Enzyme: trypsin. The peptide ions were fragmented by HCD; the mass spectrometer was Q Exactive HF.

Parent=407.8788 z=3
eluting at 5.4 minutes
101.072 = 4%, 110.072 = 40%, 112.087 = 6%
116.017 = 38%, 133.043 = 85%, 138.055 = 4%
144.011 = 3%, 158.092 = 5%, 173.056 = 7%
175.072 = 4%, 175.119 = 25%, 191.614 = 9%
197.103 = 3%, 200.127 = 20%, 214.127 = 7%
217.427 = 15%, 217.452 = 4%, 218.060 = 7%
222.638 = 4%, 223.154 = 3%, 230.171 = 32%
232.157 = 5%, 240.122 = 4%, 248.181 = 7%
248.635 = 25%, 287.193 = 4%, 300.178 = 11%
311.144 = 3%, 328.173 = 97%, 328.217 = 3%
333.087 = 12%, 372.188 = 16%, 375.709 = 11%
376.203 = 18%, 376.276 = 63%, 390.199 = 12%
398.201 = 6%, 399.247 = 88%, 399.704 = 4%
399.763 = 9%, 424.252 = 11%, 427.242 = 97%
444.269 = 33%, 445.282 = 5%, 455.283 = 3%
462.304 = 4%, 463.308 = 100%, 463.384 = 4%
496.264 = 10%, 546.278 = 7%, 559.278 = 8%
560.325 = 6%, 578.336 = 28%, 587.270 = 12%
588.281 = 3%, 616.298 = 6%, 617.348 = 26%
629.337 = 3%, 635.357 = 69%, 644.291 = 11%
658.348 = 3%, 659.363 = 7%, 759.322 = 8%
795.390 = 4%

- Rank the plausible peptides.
  RGNVC(cam)GDSK(tmt) (confidence 99%)

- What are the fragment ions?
  112.087: Imm-R-17 | 133.043: Imm-C(cam) | 173.056: int. GD | 197.103: b2-17 | 214.127: b2 | 218.060: int. C(cam)G | 223.154: y2-18(2+) | 230.171: cleaved tag | 232.157: y2(2+) | 300.178: a3 | 311.144: b3-17 | 328.173: b3 | 333.087: int. C(cam)GD | 376.276: y1 | 398.201: y5(2+) | 399.247: a4 | 427.242: b4 | 463.308: y2 | 559.278: a5 | 560.325: y3-18 | 578.336: y3 | 587.270: b5 | 616.298: a6 | 617.348: y4-18 | 635.357: y4 | 644.291: b6 | 759.322: b7 | 795.390: y5